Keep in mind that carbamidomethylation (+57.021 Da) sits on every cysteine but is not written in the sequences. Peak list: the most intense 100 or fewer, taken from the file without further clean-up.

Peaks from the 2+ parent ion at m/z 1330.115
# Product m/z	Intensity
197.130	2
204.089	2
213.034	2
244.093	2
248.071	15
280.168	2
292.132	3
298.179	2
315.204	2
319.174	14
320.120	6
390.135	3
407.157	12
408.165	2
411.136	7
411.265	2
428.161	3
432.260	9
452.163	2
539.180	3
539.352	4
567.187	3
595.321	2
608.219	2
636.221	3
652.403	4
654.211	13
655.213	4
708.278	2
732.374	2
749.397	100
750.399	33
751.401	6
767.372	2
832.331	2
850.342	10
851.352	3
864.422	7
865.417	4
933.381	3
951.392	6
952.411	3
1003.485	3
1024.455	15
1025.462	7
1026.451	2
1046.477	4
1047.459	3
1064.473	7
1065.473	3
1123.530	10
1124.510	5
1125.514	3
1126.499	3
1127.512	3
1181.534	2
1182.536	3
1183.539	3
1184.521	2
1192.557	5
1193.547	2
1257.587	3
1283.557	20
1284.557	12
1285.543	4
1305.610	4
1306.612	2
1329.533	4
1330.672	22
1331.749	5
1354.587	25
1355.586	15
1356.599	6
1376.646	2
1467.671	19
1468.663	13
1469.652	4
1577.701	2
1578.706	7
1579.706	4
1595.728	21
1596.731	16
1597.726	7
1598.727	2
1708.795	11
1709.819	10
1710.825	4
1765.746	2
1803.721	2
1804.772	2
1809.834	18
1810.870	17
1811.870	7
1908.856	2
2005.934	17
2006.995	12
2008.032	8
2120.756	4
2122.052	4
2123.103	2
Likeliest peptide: SCYQDPVTLQLACVCDPGYIGSR, 0.99
Modified residues: only the fixed ones; Calculated monoisotopic mass: 2658.1876 Da; Bond coverage: 16 of 22; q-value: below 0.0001; Organism: Homo sapiens; Order not shown by the fragments: S1-C2, Q4-D5, P6-V7, P17-G18, G21-R23
Ion assignments: internal PV (197.130), internal QD (244.093), b2 (248.071), internal PVT-H2O (280.168), internal YQ (292.132), internal PVT (298.179), y3 (319.174), internal YQD (407.157), internal YQD isotope (408.165), b3 (411.136), y4 (432.260), internal CYQ (452.163), internal CYQD (567.187), y5 (595.321), b5-H2O (636.221), internal PVTLQL (652.403), b5 (654.211), b5 isotope (655.213), y7-NH3 (732.374), y7 (749.397), y7 isotope (750.399), y7 2nd isotope (751.401), b7-H2O (832.331), b7 (850.342), b7 isotope (851.352), y8 (864.422), b8-H2O (933.381), b8 (951.392), y18++ (1003.485), y9 (1024.455), y9 isotope (1025.462), b9-H2O (1046.477), b9-NH3 (1047.459), b9 (1064.473), b9 isotope (1065.473), y10 (1123.530), y11 (1283.557), y11 isotope (1284.557), b11 (1305.610), b11 isotope (1306.612), y12 (1354.587), y12 isotope (1355.586), y12 2nd isotope (1356.599), b12 (1376.646), y13 (1467.671), y13 isotope (1468.663), y14-H2O (1577.701), y14-NH3 (1578.706), y14-NH3 isotope (1579.706), y14 (1595.728), y14 isotope (1596.731), y14 2nd isotope (1597.726), y14 3rd isotope (1598.727), y15 (1708.795), y16 (1809.834)

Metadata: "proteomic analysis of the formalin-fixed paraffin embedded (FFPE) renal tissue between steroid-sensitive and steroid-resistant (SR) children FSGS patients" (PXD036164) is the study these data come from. The sample originates from Homo sapiens. Proteolytic enzyme: trypsin. Setup: Q Exactive HF, HCD.